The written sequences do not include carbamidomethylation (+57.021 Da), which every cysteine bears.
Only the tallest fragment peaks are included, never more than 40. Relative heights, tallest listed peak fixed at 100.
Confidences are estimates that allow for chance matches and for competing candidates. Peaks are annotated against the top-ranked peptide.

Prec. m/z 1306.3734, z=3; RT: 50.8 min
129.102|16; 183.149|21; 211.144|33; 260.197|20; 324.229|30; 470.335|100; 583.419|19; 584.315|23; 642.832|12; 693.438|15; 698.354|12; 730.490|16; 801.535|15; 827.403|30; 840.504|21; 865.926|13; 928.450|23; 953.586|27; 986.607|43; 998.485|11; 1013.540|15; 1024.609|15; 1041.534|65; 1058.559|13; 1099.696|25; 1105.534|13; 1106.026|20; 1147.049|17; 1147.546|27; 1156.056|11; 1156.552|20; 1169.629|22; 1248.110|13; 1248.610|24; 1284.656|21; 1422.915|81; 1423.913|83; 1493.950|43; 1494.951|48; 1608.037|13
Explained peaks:
  129.102 y1-H2O
  183.149 internal PL-CO
  211.144 internal PL
  260.197 y2
  324.229 internal PLL
  470.335 y4
  583.419 y5
  584.315 b5
  642.832 b11²⁺
  698.354 b6
  730.490 y6
  827.403 b7
  865.926 b15²⁺
  928.450 b8
  986.607 y9
  1013.540 a9
  1041.534 b9
  1099.696 y10
  1105.534 b19²⁺
  1147.049 b20-H2O²⁺
  1147.546 b20-NH3²⁺
  1156.056 b20²⁺
  1156.552 b20²⁺ M+1
  1169.629 b10
  1248.110 b22²⁺
  1248.610 b22²⁺ M+1
  1284.656 b11
  1422.915 y13
  1423.913 y13 M+1
  1493.950 y14
  1494.951 y14 M+1
Proposed sequence: ANRLENETLKDMSEVYTTNTIAPLLLGQAFLPLLK (99%)
PTMs: none
Molecular formula: C176H290N44O54S
Backbone bonds with an ion: 18 of 34
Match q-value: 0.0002
Measured neutral mass: 3916.098 Da
Order not shown by the fragments: A1-E5, M12-V15, Y16-N19, P23-L25, G27-A29, P32-L33, L34-K35

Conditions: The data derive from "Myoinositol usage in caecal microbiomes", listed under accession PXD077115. The origin of the sample is Gallus gallus. Conditions of this sample: material: enrichment culture cell pellet from caecal digesta; treatment: 13C-labelled myo-inositol, 1 mM; dose: 1 mM; time: 8 hour incubation; medium: anaerobic minimal medium, 39 °C. Enzyme: trypsin. Note that the data were acquired on Q Exactive HF with HCD fragmentation.